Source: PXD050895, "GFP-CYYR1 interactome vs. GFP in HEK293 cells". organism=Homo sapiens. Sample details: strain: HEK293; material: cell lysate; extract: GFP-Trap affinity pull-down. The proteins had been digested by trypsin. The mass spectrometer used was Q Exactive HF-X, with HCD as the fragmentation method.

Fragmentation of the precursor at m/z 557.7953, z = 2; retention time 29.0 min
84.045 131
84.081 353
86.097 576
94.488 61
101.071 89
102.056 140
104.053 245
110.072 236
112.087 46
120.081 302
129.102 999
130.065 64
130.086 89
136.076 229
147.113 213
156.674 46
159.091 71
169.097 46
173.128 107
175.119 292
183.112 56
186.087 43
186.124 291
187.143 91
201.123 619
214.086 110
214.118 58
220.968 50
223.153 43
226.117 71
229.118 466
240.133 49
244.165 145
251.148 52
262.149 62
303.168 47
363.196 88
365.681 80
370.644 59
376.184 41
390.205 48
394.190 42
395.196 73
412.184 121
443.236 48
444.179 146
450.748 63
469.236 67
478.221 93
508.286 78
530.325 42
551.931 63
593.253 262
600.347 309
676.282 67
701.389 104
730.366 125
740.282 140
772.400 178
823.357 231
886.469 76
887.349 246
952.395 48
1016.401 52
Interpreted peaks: 175.12 [y1]; 390.21 [y3]; 600.35 [y5]; 701.39 [y6]; 886.47 [y8]; 229.12 [b2]; 201.12 [a2]; 84.05 [Q-NH3 immonium]; 86.10 [L/I immonium]; 101.07 [Q immonium]; 112.09 [R-NH3 immonium]
Proposed peptides:
  LDGQTPISQR (99%)
Modifications: none
Calculated mass: 1113.5778 Da
Precursor mass error: -1.6 ppm
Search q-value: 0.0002
Stretches of unproven order: L1-D2, G3-Q4, P6-I7, S8-Q9
Another precursor seems to contribute: VEFM[+15.9949]DDTSR, 2+, precursor 558.24. Ions: 262.15 [y2]; 363.20 [y3]; 376.18 [b3]; 478.22 [y4]; 593.25 [y5]; 740.28 [y6]; 887.35 [y7]; 1016.40 [y8]